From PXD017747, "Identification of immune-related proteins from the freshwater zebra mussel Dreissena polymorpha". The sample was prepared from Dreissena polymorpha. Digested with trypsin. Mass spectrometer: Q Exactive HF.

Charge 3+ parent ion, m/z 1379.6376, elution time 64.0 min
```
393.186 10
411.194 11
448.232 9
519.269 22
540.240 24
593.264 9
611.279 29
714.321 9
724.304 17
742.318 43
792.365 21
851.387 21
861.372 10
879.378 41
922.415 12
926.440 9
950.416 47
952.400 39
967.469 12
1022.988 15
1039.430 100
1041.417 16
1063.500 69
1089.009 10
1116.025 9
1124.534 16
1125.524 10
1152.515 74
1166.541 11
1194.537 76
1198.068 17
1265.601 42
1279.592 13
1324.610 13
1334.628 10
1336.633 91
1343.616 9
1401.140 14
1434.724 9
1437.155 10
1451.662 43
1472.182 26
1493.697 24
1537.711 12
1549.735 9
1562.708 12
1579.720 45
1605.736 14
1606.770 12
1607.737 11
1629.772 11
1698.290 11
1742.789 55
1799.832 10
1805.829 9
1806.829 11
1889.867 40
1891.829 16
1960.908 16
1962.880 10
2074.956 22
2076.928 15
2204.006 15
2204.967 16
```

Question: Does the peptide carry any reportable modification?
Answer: Yes, list carbamidomethylation on C30 and carbamidomethylation on C35.

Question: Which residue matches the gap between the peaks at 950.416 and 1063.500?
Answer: The spacing comes out at 113.084. That corresponds to leucine or isoleucine (L/I), residue mass 113.084.

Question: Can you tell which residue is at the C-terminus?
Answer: Arginine (R)

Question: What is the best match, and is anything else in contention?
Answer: HSSVEAMHAIMPAKDAEKENAFYQDALLSC(cam)GSEAC(cam)LR (very strong)

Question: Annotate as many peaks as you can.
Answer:
448.232: y3+
519.269: y4+
792.365: y7+
952.400: y8+
1039.430: y9+
1152.515: y10+
1265.601: y11+
1336.633: y12+
1451.662: y13+
1579.720: y14+
1742.789: y15+
1889.867: y16+
1960.908: y17+
2074.956: y18+
1166.541: y20++
1472.182: y26++
1537.711: y27++
1629.772: y29++
1698.290: y30++
411.194: b4+
540.240: b5+
611.279: b6+
742.318: b7+
879.378: b8+
950.416: b9+
1063.500: b10+
1194.537: b11+
1605.736: b15+
1805.829: b17+
967.469: b18++
1089.009: b20++
1124.534: b21++
1198.068: b22++
1279.592: b23++
1343.616: b24++
1401.140: b25++
1549.735: b28++
1562.708: y14-NH3+
393.186: b4-H2O+
593.264: b6-H2O+
724.304: b7-H2O+
861.372: b8-H2O+
1022.988: b19-H2O++
1116.025: b21-NH3++
1334.628: b24-H2O++
714.321: a7+
851.387: a8+
922.415: a9+
1806.829: b17+ iso1

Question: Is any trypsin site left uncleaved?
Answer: 2; cleavage was missed after K14 and K18.

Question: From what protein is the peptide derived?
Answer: Vitellogenin domain-containing protein (DPMN_192633, A0A9D4BFA6), residues 372 to 408.

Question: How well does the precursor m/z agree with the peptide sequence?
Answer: We calculate m/z 1379.6359, so the error is +1.2 ppm.

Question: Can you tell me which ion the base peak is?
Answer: The m/z 1039.430 peak is y9+, meaning the last 9 residues (SCGSEACLR), charge 1+.